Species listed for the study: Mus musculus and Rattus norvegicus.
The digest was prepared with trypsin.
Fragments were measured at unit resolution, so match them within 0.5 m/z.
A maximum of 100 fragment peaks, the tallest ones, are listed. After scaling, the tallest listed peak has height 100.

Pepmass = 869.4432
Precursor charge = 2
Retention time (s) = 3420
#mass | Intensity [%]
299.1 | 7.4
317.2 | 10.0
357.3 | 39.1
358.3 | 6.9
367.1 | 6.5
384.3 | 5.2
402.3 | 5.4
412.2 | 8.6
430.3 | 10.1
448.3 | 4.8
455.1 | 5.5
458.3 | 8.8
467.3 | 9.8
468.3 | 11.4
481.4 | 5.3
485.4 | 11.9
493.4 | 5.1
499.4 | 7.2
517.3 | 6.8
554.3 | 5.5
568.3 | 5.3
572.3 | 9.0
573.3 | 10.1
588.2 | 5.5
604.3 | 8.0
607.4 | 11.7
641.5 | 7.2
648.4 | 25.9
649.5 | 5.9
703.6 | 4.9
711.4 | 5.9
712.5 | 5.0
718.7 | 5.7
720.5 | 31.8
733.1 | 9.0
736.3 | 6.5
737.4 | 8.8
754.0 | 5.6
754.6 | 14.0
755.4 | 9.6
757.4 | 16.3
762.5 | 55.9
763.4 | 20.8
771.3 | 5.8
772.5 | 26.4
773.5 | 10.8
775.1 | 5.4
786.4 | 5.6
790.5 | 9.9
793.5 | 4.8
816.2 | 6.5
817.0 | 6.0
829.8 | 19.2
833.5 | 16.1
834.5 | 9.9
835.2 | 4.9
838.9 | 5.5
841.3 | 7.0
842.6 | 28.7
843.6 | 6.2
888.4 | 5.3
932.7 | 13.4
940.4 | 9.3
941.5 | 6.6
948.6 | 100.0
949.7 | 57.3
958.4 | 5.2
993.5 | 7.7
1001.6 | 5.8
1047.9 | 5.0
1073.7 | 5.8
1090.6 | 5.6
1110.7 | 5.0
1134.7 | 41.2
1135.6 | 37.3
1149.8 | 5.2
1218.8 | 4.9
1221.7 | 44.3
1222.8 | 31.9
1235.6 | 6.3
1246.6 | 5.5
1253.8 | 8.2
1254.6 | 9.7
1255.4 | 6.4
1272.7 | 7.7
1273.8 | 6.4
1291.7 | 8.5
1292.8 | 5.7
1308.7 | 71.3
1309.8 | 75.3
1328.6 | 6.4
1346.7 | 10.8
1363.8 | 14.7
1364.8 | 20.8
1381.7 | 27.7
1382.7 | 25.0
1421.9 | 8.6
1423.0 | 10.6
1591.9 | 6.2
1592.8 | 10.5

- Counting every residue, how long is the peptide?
  16 residues long.

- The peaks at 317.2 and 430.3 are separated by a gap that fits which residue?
  Gap 113.1: leucine or isoleucine (L/I), residue mass 113.1.

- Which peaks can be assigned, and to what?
  357.3 = y3 | 485.4 = y4 | 648.4 = y5 | 762.5 = y6 | 948.6 = y8 | 1134.7 = y9 | 1221.7 = y10 | 1308.7 = y11 | 1421.9 = y12 | 711.4 = y12^2+ | 317.2 = b4 | 430.3 = b5 | 517.3 = b6 | 604.3 = b7 | 790.5 = b8 | 1090.6 = b11 | 1381.7 = b13 | 1591.9 = b15 | 467.3 = y4-H2O | 468.3 = y4-NH3 | 1291.7 = y11-NH3 | 299.1 = b4-H2O | 412.2 = b5-H2O | 499.4 = b6-H2O | 772.5 = b8-H2O | 1073.7 = b11-NH3 | 1235.6 = b12-H2O | 1364.8 = b13-NH3 | 402.3 = a5 | 358.3 = y3 13C | 649.5 = y5 13C | 763.4 = y6 13C | 773.5 = b8-H2O 13C | 949.7 = y8 13C | 1135.6 = y9 13C | 1222.8 = y10 13C | 1292.8 = y11-NH3 13C | 1382.7 = b13 13C

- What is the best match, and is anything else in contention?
  SGTAISSWSVNYQPLK (high)

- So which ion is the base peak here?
  The peak at m/z 948.6 comes from y8, that is, the last 8 residues (SVNYQPLK), charge 1+.